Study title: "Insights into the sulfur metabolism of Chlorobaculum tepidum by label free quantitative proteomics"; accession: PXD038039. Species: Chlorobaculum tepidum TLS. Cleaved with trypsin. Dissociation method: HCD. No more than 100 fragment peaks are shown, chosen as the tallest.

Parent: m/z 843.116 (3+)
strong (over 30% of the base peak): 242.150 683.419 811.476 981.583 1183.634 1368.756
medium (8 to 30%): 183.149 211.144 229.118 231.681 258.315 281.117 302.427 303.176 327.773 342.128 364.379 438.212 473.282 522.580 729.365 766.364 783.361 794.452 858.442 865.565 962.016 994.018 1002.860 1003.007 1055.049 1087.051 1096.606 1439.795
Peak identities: 303.176 is y3 +GAR, 473.282 is y5 +GL, 683.419 is y7 +PI, 811.476 is y8 +Q, 981.583 is y10 +GI, 1096.606 is y11 +D, 1183.634 is y12 +S, 1368.756 is y14 +GK, 1439.795 is y15 +A, 858.442 is y17++ +M(ox)E, 994.018 is y20++ +SAL, 1087.051 is y21++ +W, 242.150 is b3 +AVA, 962.016 is y20-CH4SO++, 794.452 is b8-H2O, 183.149 is int PI-CO, 211.144 is int PI
Leading candidate: AVALWSALM(ox)EAGKSDGIQPIGLGAR - high
Elemental formula: C111H183N31O34S
Calculated mass: 2526.3264 Da
Share of listed intensity explained: 72%
Species: Chlorobaculum tepidum
Stretches of unproven order: A1-A3, S6-L8, M9-E10, G12-K13, G16-I17, P19-I20, G21-L22, G23-R25